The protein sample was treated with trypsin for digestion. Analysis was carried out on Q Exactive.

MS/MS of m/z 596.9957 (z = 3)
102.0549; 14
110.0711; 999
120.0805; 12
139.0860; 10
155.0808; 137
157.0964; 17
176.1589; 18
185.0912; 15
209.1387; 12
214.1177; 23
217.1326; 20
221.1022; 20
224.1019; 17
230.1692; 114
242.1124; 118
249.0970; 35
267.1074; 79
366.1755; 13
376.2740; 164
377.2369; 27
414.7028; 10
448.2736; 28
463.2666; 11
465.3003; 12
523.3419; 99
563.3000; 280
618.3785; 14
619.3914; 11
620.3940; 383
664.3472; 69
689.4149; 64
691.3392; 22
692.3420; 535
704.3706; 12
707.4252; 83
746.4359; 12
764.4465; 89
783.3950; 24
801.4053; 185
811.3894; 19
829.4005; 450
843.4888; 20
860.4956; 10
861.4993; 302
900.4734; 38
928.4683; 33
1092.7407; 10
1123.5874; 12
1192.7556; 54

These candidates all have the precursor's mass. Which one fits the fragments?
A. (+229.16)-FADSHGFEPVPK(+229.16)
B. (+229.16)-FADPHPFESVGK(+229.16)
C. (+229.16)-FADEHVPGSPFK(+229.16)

(+229.16)-FADEHVPGSPFK(+229.16), listed as C.

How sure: 0.99
Ion assignments: 102.0549 immonium E, 110.0711 immonium H, 120.0805 immonium F, 155.0808 internal-PG, 157.0964 internal-SP-CO, 185.0912 internal-SP, 224.1019 internal-PGS-H2O, 230.1692 cleaved tag, 242.1124 internal-PGS, 249.0970 internal-EH-H2O, 267.1074 internal-EH, 366.1755 internal-EHV, 376.2740 y1, 377.2369 b1, 448.2736 b2, 523.3419 y2, 563.3000 b3, 620.3940 y3, 664.3472 a4, 689.4149 y4-H2O, 692.3420 b4, 707.4252 y4, 746.4359 y5-H2O, 764.4465 y5, 801.4053 a5, 811.3894 b5-H2O, 829.4005 b5, 843.4888 y6-H2O, 861.4993 y6, 900.4734 a6, 928.4683 b6